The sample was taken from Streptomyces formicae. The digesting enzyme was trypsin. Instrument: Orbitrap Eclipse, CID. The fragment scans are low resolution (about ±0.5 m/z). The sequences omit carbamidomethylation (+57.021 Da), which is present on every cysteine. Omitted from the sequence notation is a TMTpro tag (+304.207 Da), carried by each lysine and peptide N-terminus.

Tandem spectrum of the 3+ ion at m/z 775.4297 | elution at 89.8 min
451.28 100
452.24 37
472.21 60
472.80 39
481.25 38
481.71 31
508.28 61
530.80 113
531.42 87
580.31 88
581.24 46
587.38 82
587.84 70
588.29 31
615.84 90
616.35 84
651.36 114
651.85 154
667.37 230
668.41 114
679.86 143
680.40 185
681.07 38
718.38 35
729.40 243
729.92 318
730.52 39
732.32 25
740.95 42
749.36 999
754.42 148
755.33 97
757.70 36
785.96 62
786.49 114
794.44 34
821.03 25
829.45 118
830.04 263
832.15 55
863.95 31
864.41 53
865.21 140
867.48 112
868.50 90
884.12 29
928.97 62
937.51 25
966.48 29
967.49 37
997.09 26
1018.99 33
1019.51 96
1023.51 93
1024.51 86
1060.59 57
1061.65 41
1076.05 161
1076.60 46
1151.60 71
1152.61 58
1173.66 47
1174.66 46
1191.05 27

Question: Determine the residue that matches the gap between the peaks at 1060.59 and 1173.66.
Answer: The observed gap, 113.07, agrees with the residue mass of leucine or isoleucine (L/I), 113.08.

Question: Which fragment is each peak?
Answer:
y3 451.28
y4 580.31
y5 667.37
y6 754.42
y7 867.48
y8 966.48
y9 1023.51
y11 1151.60
b9 1060.59
b9^2 530.80
b10 1173.66
b10^2 587.38
b11^2 615.84
b12^2 651.85
b13^2 679.86
b14^2 729.92
b15^2 785.96
b16^2 829.45
b18^2 937.51
b19^2 1019.51
b20^2 1076.05
y10-H2O 1076.60
a3 508.28
y3 13C 452.24
y5 13C 668.41
b9 13C 1061.65
y11 13C 1152.61

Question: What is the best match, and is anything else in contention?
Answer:
* SSGPVGTAVIGAGVISSEYLR - high, 99%

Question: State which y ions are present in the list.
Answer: y3, y4, y5, y6, y7, y8, y9 and y11.

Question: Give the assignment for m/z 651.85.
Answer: Identity of m/z 651.85: b12^2 - the first 12 residues (SSGPVGTAVIGA), charge 2+.

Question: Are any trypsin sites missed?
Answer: No missed sites.